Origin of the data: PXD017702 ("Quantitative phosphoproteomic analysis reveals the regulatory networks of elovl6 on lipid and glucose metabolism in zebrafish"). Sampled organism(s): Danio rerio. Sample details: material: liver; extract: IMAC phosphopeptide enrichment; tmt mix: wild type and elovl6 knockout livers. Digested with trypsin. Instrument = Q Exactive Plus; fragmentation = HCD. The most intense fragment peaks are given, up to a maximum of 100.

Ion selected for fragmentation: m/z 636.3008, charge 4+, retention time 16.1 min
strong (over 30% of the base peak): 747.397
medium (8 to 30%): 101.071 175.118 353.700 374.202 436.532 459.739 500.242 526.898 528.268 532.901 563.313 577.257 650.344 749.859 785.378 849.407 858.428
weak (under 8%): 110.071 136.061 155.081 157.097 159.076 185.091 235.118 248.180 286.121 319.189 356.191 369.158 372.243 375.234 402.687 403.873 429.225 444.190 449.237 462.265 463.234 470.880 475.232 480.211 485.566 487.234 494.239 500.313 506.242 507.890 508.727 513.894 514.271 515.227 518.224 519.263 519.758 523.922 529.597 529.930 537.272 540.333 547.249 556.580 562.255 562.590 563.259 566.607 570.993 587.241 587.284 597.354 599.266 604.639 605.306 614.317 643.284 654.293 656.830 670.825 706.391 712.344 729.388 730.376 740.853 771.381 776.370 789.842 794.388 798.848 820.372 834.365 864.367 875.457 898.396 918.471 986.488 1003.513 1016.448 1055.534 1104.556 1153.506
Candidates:
#1 (+229.16)-NRHS(+79.97)PDHPGMTGAQPSTSSLR (99%)
Modifications: a TMT 6/10/11-plex tag on the N-terminus and phosphorylation on S4
Cleavages seen: 16 of 20
Species: Danio rerio
Order not shown by the fragments: N1-R2, P5-D6, P8-G9, S19-L20
Interpreted peaks:
y7 747.397
b7(2+) 577.257
b7-H3PO4(2+) 528.268
y6 650.344
b4-H3PO4(2+) 353.700
y7(2+) 374.202
b12(3+) 532.901
Imm-Q 101.071
b9(3+) 436.532
b13-H3PO4(2+) 785.378
b14-H3PO4(2+) 849.407
y5 563.313
y1 175.118
y8-NH3 858.428
b6-H3PO4(2+) 459.739
b12-H3PO4(2+) 749.859
b4-H3PO4 706.391
y4 462.265
y8-H2O(2+) 429.225
b6-H3PO4 918.471
Imm-H 110.071
y8 875.457
b13(2+) 834.365
b6(2+) 508.727
y7-H2O 729.388
b13(3+) 556.580
b10-H3PO4(2+) 670.825
b6 1016.448
internal-PG 155.081
b9-H3PO4(2+) 605.306
b12(2+) 798.848
y10 1003.513
internal-PS 185.091
b14(3+) 599.266
y10-NH3 986.488
internal-PS-CO 157.097
internal-PGM 286.121
b4(2+) 402.687
b7-H3PO4 1055.534
b10(3+) 480.211
b9(2+) 654.293
y7-NH3 730.376
y3 375.234
internal-PGMTG 444.190
b14(2+) 898.396
b2 500.313
b11(3+) 513.894
b12-H2O(2+) 789.842
b7 1153.506
internal-HP 235.118
internal-TG 159.076
y11 1104.556
b3(2+) 319.189
internal-PGMTGA 515.227